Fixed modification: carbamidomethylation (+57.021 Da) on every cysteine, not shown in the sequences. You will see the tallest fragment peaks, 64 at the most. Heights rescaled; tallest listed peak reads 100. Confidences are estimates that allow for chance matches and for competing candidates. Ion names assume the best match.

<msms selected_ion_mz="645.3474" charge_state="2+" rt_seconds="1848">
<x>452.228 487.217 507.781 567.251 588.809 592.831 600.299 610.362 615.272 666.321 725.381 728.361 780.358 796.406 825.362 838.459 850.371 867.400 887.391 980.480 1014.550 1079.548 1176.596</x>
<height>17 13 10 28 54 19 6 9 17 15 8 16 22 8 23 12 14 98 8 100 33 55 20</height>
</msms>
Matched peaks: 452.228 y4; 567.251 y5 +D; 666.321 y6 +V; 780.358 y7 +N; 867.400 y8 +S; 980.480 y9 +I; 1079.548 y10 +V; 1176.596 y11 +P; 588.809 y11++; 838.459 b8; 850.371 y8-NH3
Best candidate: IPVISNVDAQPH
Chance of being right: 99%
Chemical formula: C57H92N16O18 | Calculated monoisotopic mass: 1288.6776 Da | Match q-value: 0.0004

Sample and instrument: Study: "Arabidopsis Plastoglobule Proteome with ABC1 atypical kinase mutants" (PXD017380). Sampled organism(s): Arabidopsis thaliana. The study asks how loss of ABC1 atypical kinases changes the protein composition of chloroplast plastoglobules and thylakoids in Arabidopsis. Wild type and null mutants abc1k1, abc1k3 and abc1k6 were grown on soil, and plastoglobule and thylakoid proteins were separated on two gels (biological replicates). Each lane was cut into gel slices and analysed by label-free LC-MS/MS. Proteins were subjected to digestion with trypsin. The mass spectrometer used for acquisition was Q Exactive.